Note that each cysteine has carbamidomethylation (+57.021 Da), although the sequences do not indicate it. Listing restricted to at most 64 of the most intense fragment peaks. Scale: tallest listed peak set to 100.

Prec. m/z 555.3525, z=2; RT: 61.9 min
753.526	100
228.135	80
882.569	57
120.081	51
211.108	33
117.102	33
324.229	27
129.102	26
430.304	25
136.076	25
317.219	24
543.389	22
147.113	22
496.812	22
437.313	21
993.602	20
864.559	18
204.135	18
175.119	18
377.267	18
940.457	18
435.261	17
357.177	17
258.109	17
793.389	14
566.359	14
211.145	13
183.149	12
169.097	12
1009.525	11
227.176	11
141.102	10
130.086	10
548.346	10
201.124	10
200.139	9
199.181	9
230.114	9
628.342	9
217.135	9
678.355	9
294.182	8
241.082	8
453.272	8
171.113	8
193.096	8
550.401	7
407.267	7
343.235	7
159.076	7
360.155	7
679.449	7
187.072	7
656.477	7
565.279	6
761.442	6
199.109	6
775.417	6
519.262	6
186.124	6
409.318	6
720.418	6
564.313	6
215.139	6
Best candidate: VQEPILLLGK
Reliability: 99%
Modified residues: none
Formula: C52H92N12O14
Cleavages seen: 8 of 9
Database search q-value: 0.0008
Precursor neutral mass: 1108.690 Da
Ion assignments: y1-H2O = 129.102, y1-NH3 = 130.086, y1 = 147.113, internal LG = 171.113, internal PI-CO = 183.149, y2-H2O = 186.124, internal IL-CO = 199.181, a2 = 200.139, y2 = 204.135, b2-NH3 = 211.108, internal PI = 211.145, internal IL = 227.176, b2 = 228.135, internal QE-CO = 230.114, internal QE = 258.109, y3 = 317.219, internal PIL = 324.229, b3 = 357.177, y7^2 = 377.267, y4 = 430.304, internal PILL = 437.313, internal EPIL = 453.272, y9-H2O^2 = 496.812, y5 = 543.389, internal PILLL = 550.401, y6 = 656.477, y7 = 753.526, y8-H2O = 864.559, y8 = 882.569, y9-NH3 = 993.602

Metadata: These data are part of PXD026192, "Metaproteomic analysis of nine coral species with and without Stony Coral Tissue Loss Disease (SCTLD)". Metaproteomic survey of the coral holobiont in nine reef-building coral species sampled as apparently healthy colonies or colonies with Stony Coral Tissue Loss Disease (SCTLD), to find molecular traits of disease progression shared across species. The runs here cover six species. Coral skeleton with tissue was lysed in 5% SDS by brushing and tip sonication, then reduced (DTT), alkylated (CAA) and trypsin-digested on micro S-traps; label-free bottom-up LC-MS/MS on an Orbitrap Fusion Lumos. The sample: organism: Colpophyllia natans; material: coral nubbin (tissue with skeleton). Proteins were subjected to digestion with trypsin. The mass spectrometer was Orbitrap Fusion Lumos.